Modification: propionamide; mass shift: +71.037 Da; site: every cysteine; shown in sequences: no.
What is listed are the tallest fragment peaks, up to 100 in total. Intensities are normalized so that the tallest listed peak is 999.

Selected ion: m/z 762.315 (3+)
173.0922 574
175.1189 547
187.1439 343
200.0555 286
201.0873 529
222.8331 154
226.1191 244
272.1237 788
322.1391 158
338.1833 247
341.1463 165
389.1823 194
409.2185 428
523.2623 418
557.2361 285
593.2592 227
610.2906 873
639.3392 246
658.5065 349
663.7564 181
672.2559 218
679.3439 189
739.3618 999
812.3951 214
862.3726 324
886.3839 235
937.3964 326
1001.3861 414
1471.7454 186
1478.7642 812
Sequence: EAAYSAITAGSDM(ox)DM(ox)ESNAYR
Estimated confidence: confident, 99%
Modifications: oxidation on M13 and oxidation on M15; Formula: C92H141N25O39S2; Intensity explained: 52%
Ions assigned: 173.0922: a2; 175.1189: y1; 201.0873: b2; 272.1237: b3; 322.1391: int. AYS; 338.1833: y2; 409.2185: y3; 523.2623: y4; 593.2592: b6; 610.2906: y5; 886.3839: y7; 937.3964: y8-CH4SO; 1001.3861: y8

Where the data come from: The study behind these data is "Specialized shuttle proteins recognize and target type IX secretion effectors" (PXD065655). The origin of the sample is Flavobacterium johnsoniae. Sample conditions: strain: CJ1827 (streptomycin-resistant derivative of ATCC 17061); material: cell lysate; medium: Casitone Yeast Extract (CYE); extract: anti-GFP co-immunoprecipitation after DSSO cross-linking. Cleaved with trypsin. MS/MS acquired on Q Exactive Plus. Note that fragments of known charge are reported as if singly charged.